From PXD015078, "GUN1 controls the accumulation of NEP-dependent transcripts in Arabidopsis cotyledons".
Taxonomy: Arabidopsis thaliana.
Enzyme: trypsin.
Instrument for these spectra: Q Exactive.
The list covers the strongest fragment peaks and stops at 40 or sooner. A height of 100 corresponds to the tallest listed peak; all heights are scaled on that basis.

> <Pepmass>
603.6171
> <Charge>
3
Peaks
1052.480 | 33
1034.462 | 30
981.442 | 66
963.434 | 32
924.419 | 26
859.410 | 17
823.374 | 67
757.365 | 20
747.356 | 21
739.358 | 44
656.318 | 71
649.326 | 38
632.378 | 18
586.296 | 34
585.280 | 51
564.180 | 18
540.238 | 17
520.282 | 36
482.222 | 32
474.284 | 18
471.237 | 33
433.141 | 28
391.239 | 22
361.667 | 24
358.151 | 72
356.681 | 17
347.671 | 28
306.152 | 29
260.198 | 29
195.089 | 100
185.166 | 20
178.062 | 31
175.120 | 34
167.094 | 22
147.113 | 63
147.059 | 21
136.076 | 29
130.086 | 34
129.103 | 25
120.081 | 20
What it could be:
- GHYLNATAGTC(pam)EEMIK [about even]
- GHYLNATAGTC(pam)EEMLK [about even]
The I/L forms fit the peaks equally well.
Ions assigned, taking the likeliest candidate: 129.103 -> y1-H2O | 130.086 -> y1-NH3 | 136.076 -> immonium Y | 147.113 -> y1 | 167.094 -> a2 | 195.089 -> b2 | 260.198 -> y2 | 358.151 -> b3 | 391.239 -> y3 | 433.141 -> int. C(pam)EE | 471.237 -> b4 | 482.222 -> y8-H2O^2 | 520.282 -> y4 | 564.180 -> int. C(pam)EEM | 585.280 -> b5 | 649.326 -> y5 | 656.318 -> b6 | 739.358 -> b7-H2O | 757.365 -> b7 | 823.374 -> y6 | 924.419 -> y7 | 963.434 -> y8-H2O | 981.442 -> y8 | 1034.462 -> y9-H2O | 1052.480 -> y9